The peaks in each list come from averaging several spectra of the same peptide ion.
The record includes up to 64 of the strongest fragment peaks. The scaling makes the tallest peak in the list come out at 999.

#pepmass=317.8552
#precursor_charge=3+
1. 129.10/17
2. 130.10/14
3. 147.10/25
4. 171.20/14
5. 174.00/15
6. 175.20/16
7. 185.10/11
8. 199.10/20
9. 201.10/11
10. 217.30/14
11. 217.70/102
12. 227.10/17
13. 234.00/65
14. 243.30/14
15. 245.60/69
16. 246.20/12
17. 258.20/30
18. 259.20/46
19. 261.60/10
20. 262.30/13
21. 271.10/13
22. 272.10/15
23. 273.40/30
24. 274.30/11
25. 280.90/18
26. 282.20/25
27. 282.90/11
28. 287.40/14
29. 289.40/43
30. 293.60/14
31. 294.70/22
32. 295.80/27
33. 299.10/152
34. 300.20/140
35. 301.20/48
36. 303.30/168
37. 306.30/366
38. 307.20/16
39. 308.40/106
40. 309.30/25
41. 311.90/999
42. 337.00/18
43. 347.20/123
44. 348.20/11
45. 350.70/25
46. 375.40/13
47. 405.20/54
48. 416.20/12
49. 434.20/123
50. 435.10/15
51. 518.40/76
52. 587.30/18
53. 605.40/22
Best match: KEFLSISK (99%)
Modifications: none | Elemental formula: C44H74N10O13 | Calculated monoisotopic mass: 950.5437 Da | Matched intensity: 55% | Backbone bonds with an ion: 6 of 7
Identified fragments: 147.10: y1; 217.70: y4^2; 234.00: y2; 258.20: b2; 303.30: b5^2; 311.90: prec-H2O^3; 347.20: y3; 350.70: b6-H2O^2; 405.20: b3; 434.20: y4; 435.10: y4 13C; 518.40: b4; 605.40: b5

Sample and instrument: The sample analysed here came from Schizosaccharomyces pombe. Fragmentation was carried out by CID. Fragment masses are of low resolution, good to about 0.5 m/z.